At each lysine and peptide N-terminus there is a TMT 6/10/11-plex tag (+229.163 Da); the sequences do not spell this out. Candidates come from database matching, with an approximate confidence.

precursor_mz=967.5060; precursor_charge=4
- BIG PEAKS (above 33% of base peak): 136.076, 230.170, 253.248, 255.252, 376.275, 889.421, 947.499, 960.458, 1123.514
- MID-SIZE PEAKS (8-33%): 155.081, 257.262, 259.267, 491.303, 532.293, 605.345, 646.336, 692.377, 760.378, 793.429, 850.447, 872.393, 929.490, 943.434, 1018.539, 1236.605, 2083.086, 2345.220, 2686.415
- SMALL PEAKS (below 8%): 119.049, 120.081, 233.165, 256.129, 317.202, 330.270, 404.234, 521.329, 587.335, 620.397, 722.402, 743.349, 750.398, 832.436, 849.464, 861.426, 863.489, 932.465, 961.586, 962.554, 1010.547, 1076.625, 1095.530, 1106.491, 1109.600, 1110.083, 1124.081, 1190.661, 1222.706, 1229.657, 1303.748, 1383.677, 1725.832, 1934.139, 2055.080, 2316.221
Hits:
- SSQNNEAYLFINDKYVLLDYAPGTSNDK (confident)
PTMs: only the fixed ones | Formula: C165[13C]12H271N38[15N]3O55 | Species: Pisum sativum | Neutral mass: 3865.995 Da | Order not fixed by the main ion series: I11-D13, Y15-V16, L18-D19
Annotated peaks: immonium F (120.081), immonium Y (136.076), internal-PG (155.081), intact tag (230.170), internal-PGT (256.129), b(1) (317.202), y(1) (376.275), b(2) (404.234), y(2) (491.303), internal-KY (521.329), b(3) (532.293), y(3)-H2O (587.335), y(3) (605.345), internal-KYV (620.397), b(4) (646.336), y(4) (692.377), b(5)-NH3 (743.349), internal-NDKY (750.398), b(5) (760.378), y(5) (793.429), y(6)-H2O (832.436), y(6) (850.447), a(6) (861.426), b(6)-NH3 (872.393), b(6) (889.421), y(7)-H2O (929.490), a(7) (932.465), b(7)-NH3 (943.434), y(7) (947.499), b(7) (960.458), y(8) (1018.539), a(8) (1095.530), b(8)-NH3 (1106.491), b(8) (1123.514), b(17)(2+) (1229.657), b(9) (1236.605), b(10) (1383.677), b(13) (1725.832), a(14) (2055.080), b(14) (2083.086), b(16) (2345.220), b(19) (2686.415)

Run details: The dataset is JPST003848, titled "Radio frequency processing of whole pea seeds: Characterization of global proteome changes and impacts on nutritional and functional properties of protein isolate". Sample species: Lathyrus oleraceus subsp. oleraceus. Sample details: material: seed protein isolate. The proteins had been digested by trypsin. Spectrometer: Q Exactive.